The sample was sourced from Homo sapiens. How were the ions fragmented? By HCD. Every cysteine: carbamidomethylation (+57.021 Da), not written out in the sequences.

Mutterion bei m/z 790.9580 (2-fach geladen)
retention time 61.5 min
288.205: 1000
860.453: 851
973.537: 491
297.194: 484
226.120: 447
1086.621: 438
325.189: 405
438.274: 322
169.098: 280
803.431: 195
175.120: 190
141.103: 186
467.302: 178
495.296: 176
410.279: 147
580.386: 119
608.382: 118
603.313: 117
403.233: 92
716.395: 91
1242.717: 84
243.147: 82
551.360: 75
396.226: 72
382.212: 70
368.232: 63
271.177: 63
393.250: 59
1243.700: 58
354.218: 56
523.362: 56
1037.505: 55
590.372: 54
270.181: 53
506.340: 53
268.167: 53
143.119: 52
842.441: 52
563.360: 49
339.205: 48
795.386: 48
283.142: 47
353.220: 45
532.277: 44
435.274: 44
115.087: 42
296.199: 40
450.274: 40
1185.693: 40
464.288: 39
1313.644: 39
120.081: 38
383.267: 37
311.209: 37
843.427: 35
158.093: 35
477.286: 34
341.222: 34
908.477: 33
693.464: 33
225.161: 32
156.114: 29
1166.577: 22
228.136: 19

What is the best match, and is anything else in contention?
GLPAGVLIGSLAEDLR, probability 99%

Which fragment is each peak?
175.120 = y1; 288.205 = y2; 403.233 = y3; 532.277 = y4; 603.313 = y5; 716.395 = y6; 803.431 = y7; 860.453 = y8; 973.537 = y9; 1086.621 = y10; 1185.693 = y11; 1242.717 = y12; 268.167 = b3; 339.205 = b4; 396.226 = b5; 495.296 = b6; 608.382 = b7; 158.093 = y1-NH3; 271.177 = y2-NH3; 842.441 = y8-H2O; 843.427 = y8-NH3; 477.286 = b6-H2O; 590.372 = b7-H2O; 143.119 = a2; 311.209 = a4; 368.232 = a5; 467.302 = a6; 580.386 = a7; 141.103 = internal PA-CO; 169.098 = internal PA; 226.120 = internal PAG; 228.136 = internal AGV; 270.181 = internal GVL; 325.189 = internal PAGV; 341.222 = internal AGVL; 383.267 = internal GVLI; 438.274 = internal PAGVL; 551.360 = internal PAGVLI

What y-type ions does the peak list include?
y1, y2, y3, y4, y5, y6, y7, y8, y9, y10, y11 and y12.